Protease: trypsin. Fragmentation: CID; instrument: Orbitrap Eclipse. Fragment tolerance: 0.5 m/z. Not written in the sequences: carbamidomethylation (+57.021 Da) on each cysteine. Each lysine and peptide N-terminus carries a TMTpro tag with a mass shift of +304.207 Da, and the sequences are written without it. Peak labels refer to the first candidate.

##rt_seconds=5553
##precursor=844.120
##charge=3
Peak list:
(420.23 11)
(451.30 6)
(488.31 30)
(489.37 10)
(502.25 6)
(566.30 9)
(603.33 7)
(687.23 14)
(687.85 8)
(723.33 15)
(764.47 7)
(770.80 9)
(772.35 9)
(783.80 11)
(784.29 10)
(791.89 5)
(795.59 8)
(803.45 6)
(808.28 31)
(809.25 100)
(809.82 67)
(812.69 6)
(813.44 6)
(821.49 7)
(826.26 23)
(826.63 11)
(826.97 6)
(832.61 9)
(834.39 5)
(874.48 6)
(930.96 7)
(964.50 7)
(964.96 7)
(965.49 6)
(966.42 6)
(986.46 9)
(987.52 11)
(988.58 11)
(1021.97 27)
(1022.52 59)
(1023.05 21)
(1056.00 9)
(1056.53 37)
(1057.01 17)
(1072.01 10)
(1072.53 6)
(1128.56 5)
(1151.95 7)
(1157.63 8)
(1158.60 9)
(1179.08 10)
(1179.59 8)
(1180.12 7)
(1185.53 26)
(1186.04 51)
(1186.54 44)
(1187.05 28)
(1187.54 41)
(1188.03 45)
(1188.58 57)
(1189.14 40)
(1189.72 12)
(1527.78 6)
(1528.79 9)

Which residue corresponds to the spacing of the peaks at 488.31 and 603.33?
Gap: 115.02 | Match: aspartate (D) | Residue mass: 115.03

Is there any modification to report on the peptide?
No modification to report.

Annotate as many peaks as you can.
420.23: b1, 488.31: y4, 489.37: y4 isotope, 603.33: y5, 687.23: y13++ or b10++, 723.33: b11++, 764.47: y15++, 772.35: b12++, 808.28: b13++, 964.50: b16++, 986.46: b6-NH3, 987.52: y9, 1022.52: b17++, 1056.53: y20++, 1072.01: b18++, 1072.53: a7, 1157.63: b8 or y11, 1179.08: b20++, 1527.78: y15

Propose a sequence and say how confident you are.
DVAQERPGSEAVAALEDVLTR (99%)

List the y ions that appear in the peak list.
y4, y5, y9, y15 and y20.

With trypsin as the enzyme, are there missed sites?
The peptide contains none.

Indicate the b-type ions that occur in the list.
b1, b11, b12, b13, b16, b17, b18 and b20.